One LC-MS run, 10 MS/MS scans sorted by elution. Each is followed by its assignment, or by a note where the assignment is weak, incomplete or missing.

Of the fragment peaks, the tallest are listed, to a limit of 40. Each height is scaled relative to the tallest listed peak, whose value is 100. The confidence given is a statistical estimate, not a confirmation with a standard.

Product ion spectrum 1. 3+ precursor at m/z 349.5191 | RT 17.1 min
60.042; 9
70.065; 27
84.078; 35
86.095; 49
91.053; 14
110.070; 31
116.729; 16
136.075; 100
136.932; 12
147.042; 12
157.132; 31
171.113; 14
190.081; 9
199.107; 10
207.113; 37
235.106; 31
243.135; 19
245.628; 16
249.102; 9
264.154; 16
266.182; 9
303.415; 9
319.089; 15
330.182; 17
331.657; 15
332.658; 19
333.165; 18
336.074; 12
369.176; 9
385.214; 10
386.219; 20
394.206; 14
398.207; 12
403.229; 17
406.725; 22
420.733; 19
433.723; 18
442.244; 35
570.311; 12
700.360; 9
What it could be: no confident match

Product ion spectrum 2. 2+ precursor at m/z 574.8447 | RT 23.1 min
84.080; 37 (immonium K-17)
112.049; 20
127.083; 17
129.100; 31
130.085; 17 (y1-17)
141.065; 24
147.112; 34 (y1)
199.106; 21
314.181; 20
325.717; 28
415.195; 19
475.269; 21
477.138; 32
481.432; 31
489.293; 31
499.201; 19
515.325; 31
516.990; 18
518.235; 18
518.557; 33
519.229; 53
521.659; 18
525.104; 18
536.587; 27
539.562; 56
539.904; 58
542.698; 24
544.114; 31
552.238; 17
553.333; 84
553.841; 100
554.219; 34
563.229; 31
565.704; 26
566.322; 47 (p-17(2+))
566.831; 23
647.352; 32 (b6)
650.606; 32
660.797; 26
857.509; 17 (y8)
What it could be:
* KYGQAVIAK(carb)K - 0.30
* K(carb)YGQAVIAKK - 0.05

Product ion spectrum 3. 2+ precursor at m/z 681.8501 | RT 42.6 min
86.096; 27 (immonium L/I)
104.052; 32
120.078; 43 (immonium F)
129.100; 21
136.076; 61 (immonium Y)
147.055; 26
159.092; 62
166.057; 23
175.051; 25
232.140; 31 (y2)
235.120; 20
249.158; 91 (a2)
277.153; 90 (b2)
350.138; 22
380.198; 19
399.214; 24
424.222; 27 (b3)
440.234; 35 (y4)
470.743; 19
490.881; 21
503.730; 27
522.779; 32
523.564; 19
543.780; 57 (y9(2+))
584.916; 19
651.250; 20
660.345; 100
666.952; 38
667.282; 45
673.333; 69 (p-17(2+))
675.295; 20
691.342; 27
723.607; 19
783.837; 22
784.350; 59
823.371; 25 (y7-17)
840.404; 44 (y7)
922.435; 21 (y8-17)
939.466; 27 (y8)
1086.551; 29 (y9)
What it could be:
* YLFVNDK(carb)AHGR - 0.75

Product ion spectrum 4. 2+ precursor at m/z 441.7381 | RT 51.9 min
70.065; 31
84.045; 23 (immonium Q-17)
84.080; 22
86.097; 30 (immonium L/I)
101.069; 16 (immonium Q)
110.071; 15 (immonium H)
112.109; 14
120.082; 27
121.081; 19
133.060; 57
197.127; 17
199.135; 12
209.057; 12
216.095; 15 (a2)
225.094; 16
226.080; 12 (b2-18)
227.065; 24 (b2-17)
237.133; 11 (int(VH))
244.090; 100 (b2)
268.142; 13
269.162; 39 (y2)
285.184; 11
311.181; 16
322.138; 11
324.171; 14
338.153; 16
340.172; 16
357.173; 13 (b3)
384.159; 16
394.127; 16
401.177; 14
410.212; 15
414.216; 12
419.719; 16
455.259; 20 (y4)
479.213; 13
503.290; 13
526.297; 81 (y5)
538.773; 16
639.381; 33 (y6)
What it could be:
* DQLASVHI - 0.95

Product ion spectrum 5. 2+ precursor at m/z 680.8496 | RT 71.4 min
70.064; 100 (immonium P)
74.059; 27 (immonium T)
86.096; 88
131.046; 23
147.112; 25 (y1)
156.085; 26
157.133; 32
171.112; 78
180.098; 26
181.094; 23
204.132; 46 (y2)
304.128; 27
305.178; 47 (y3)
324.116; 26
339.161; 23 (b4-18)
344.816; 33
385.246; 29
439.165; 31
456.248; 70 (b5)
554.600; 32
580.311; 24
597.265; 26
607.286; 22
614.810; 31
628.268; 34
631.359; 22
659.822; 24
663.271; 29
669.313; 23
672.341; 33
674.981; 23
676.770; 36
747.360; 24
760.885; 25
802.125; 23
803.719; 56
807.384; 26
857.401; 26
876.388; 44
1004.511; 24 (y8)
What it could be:
* PGTTVVWEWTGK - 0.65

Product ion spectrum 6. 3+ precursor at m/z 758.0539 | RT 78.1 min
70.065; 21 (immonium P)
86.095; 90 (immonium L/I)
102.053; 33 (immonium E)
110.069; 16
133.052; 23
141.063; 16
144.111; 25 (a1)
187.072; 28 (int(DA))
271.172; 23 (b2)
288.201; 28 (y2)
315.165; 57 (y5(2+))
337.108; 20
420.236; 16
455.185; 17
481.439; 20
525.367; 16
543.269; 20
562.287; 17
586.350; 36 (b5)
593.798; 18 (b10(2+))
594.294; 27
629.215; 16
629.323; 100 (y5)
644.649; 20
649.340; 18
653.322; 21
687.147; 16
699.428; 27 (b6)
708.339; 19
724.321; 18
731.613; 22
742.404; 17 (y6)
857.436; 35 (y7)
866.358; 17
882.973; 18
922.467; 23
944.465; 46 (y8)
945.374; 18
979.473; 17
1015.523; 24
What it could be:
* K(carb)VTTILEENDAASDLPEDLR - 0.85

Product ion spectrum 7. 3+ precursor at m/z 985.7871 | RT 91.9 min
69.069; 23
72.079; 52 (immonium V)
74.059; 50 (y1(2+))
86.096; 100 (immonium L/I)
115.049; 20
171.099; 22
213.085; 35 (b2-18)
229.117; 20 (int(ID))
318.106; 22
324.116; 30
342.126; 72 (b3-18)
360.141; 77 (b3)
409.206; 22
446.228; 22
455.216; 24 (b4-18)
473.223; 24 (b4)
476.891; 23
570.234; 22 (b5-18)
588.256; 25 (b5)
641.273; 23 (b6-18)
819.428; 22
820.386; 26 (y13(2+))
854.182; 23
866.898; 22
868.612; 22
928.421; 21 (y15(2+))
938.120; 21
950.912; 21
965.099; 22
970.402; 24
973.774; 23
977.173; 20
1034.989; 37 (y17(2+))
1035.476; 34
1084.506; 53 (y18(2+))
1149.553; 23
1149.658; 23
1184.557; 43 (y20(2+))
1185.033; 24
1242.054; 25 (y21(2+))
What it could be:
* ETEIDAEVNVTDPDQLQQFLDQEEK and a sodium ion in place of a proton (+21.982 Da), position not fixed by the fragments - 0.40

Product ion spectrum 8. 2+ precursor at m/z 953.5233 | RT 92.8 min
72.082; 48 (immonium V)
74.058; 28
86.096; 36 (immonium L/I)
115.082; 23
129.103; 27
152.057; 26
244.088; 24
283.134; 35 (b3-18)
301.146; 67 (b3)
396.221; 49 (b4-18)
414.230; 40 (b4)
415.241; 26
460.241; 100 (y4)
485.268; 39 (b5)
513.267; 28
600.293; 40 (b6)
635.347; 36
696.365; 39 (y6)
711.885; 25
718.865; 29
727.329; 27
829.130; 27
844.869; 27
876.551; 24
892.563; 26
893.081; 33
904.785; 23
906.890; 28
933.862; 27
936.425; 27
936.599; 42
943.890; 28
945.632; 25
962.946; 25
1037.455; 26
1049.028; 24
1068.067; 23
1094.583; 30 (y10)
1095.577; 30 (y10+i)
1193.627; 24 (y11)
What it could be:
* (carb)-GVTIADIVSPTLHVPESK - 0.40

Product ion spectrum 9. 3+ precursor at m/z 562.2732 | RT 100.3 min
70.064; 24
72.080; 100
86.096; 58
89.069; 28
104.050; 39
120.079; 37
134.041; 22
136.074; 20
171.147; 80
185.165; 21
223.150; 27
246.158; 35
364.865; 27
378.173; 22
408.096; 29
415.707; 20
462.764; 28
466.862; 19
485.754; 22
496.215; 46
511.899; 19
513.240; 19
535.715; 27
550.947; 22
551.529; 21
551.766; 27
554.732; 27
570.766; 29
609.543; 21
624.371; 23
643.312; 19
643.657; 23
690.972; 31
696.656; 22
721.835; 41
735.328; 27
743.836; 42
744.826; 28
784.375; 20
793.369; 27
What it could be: none found

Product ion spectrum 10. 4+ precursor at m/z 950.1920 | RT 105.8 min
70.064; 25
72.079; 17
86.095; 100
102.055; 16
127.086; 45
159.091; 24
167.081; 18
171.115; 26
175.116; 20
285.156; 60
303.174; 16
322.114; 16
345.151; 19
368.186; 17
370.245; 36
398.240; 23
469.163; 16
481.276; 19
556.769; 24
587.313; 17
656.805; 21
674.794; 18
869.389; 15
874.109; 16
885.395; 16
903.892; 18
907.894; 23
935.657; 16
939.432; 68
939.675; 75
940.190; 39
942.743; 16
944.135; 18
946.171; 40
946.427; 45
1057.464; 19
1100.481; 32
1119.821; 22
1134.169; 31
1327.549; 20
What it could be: unknown

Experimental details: Species: Haloferax mediterranei ATCC 33500. Sample details: strain: R-4 (ATCC 33500); material: membrane fraction (detergent micelles); genotype: wild type; treatment: anaerobic with 50 mM nitrate (denitrifying); time: 6 days anaerobic incubation; medium: 20% salt water with 0.5% yeast extract; extract: Triton X-100 solubilised membrane proteins; method: reversed-phase peptide LC, positive ESI QTOF, Auto MS/MS. Digest: trypsin. Fragmentation type: CID.